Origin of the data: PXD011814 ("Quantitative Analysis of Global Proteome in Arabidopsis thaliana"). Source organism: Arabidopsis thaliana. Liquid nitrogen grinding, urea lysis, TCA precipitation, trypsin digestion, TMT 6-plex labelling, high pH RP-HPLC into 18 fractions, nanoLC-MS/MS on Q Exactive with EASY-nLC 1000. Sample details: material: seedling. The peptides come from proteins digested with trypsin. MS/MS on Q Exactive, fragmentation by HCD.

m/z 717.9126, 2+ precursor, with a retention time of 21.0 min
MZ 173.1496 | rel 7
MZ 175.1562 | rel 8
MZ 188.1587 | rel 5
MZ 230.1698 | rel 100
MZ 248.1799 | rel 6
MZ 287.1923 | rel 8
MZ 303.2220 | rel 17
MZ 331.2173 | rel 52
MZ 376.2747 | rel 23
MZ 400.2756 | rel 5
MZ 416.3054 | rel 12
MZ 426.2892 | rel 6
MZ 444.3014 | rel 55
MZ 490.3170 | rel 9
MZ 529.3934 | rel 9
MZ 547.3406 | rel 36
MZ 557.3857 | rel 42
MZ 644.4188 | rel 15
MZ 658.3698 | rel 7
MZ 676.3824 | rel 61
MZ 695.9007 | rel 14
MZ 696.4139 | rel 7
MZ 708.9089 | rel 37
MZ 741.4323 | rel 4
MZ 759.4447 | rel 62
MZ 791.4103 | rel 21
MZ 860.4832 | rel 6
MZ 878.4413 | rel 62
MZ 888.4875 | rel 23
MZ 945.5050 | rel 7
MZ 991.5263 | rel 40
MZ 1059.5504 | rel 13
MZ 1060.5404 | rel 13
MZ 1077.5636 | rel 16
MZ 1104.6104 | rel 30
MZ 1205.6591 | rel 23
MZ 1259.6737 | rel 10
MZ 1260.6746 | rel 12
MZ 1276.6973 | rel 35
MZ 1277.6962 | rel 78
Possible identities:
#1 (+229.16)-TLLSDEGNK(+229.16) (prob. 0.99)
Modified residues: a TMT 6/10/11-plex tag on the N-terminus and a TMT 6/10/11-plex tag on K9 | Molecular formula: C56[13C]8H109N13[15N]2O21 | Calculated mass: 1433.8132 Da | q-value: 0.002
Marked peaks: 376.27 -> y1, 490.32 -> y2, 547.34 -> y3, 676.38 -> y4, 791.41 -> y5, 878.44 -> y6, 991.53 -> y7, 1104.61 -> y8, 331.22 -> b1, 444.30 -> b2, 557.39 -> b3, 644.42 -> b4, 759.44 -> b5, 888.49 -> b6, 945.51 -> b7, 1059.55 -> b8, 658.37 -> y4-H2O, 426.29 -> b2-H2O, 741.43 -> b5-H2O, 303.22 -> a1, 416.31 -> a2, 529.39 -> a3, 708.91 -> parent-H2O++, 230.17 -> cleaved tag